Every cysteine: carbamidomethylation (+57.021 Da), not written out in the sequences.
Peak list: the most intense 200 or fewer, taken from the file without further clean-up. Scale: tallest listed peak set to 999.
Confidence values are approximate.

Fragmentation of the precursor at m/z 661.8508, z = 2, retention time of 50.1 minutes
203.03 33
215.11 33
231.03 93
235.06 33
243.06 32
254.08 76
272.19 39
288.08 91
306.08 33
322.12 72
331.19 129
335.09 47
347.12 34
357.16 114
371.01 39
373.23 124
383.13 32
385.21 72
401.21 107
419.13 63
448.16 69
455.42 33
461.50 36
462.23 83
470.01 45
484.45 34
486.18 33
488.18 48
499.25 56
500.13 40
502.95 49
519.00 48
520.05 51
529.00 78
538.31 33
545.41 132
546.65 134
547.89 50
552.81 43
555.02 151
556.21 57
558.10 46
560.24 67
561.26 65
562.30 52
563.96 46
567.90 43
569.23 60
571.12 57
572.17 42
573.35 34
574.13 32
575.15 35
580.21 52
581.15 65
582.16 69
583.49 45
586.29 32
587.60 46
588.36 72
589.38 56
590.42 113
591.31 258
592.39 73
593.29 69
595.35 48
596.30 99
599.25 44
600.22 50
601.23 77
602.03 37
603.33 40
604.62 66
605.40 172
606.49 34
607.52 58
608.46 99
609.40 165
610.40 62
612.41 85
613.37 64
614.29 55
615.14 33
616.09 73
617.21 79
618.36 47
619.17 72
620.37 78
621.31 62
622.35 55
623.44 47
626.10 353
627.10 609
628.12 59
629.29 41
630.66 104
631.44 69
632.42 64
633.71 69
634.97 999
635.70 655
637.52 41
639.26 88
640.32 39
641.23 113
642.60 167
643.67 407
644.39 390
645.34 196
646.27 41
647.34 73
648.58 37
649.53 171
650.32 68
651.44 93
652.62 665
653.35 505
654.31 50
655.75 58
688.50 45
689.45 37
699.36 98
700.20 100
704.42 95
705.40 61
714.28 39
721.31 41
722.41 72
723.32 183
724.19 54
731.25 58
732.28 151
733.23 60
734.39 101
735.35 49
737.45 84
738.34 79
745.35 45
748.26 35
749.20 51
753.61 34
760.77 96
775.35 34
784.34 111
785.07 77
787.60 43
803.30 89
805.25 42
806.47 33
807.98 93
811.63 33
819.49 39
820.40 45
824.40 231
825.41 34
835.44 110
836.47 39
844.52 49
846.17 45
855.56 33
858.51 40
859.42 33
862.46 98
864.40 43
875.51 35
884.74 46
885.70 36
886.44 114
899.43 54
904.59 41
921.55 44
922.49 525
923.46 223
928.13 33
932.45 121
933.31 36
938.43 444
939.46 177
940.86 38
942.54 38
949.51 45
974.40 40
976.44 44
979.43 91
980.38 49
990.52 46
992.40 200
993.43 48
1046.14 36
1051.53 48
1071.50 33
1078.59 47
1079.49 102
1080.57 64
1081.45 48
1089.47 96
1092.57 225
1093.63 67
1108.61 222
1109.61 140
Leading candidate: LTGINSFQDISK, probability 0.99
Modifications: none | Formula: C58H95N15O20 | Calculated mass: 1321.6878 Da | Backbone bonds with an ion: 10 of 11 | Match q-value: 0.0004 | Measured neutral mass: 1321.687 Da
Peak labels: y3 at 347.12; y4 at 462.23; y5 at 590.42; y6 at 737.45; y7 at 824.40; y8 at 938.43; y9 at 1051.53; y10 at 1108.61; y10(2+) at 555.02; y11(2+) at 605.40; b2 at 215.11; b3 at 272.19; b4 at 385.21; b5 at 499.25; b6 at 586.29; b9 at 976.44; b10 at 1089.47; a4 at 357.16; precursor-H2O(2+) at 652.62; y7 13C at 825.41; y8 13C at 939.46; y10 13C at 1109.61

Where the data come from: Proteins were subjected to digestion with trypsin. Precursors were fragmented using CID. Fragment tolerance: 0.5 m/z.